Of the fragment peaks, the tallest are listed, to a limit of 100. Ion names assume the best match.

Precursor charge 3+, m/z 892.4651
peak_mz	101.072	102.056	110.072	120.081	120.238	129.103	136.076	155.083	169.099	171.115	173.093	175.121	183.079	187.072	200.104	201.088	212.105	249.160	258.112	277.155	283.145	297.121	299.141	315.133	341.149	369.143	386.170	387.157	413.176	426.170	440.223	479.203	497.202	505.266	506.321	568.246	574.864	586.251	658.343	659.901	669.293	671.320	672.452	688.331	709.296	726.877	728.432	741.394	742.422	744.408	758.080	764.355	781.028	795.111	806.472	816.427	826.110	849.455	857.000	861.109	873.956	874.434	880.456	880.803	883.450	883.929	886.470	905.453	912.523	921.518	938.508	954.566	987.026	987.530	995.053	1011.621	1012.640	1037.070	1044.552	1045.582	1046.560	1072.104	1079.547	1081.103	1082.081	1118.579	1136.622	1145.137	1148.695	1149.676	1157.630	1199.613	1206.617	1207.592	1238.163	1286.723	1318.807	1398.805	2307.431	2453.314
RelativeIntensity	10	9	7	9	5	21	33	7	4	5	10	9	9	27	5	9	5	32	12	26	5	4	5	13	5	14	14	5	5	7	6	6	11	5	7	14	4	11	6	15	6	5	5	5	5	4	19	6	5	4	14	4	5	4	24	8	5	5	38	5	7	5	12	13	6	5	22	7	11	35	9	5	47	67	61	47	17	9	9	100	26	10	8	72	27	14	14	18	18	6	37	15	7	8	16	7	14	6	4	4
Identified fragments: Imm-Q = 101.072; a1 = 102.056; Imm-H = 110.072; Imm-F = 120.081; internal GL = 171.115; a2 = 173.093; y1 = 175.121; b2-H2O = 183.079; internal GE = 187.072; internal QA = 200.104; b2 = 201.088; b3 = 258.112; internal GEQ-H2O = 297.121; internal GEQ = 315.133; b4-H2O = 369.143; internal AGEQ = 386.170; b4 = 387.157; b5-H2O = 497.202; y9^2 = 506.321; b6-H2O = 568.246; b6 = 586.251; y12^2 = 659.901; b7-H2O = 669.293; y6 = 672.452; y13^2 = 728.432; b15^2 = 764.355; y15^2 = 806.472; y24^3 = 849.455; y16^2 = 857.000; p-H2O^3 = 886.470; y17-H2O^2 = 912.523; y17^2 = 921.518; y18^2 = 995.053; y9 = 1011.621; y19-NH3^2 = 1037.070; y19^2 = 1045.582; y20-H2O^2 = 1072.104; y20^2 = 1081.103; y21-NH3^2 = 1136.622; y21^2 = 1145.137; y10 = 1148.695; y23^2 = 1238.163; y12 = 1318.807
Best match: EAGEQATFETGVHGLHPELITLLGR, probability 99%
PTMs: none
Formula: C118H187N33O38
Measured neutral mass: 2674.373 Da

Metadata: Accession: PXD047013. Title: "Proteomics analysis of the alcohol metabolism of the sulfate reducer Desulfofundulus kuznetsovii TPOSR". Sample organism: Desulfofundulus sp. TPOSR. Cell pellets sonicated in Tris-HCl, reduced (DTT), denatured (urea), alkylated (acrylamide), protein aggregation capture on magnetic beads, trypsin digestion, C8 cleanup; nanoLC C18 50 min gradient, Orbitrap Exploris 480 MS/MS, label-free quantification. Recorded for this sample: strain: TPOSR (DSM 110707); genome: GCF_011393055.1; material: cells; treatment: lactate (20 mM) as electron donor; time: mid-exponential phase. Enzymatic digestion was performed using trypsin. Note that the data were acquired on Orbitrap Exploris 480 with HCD fragmentation.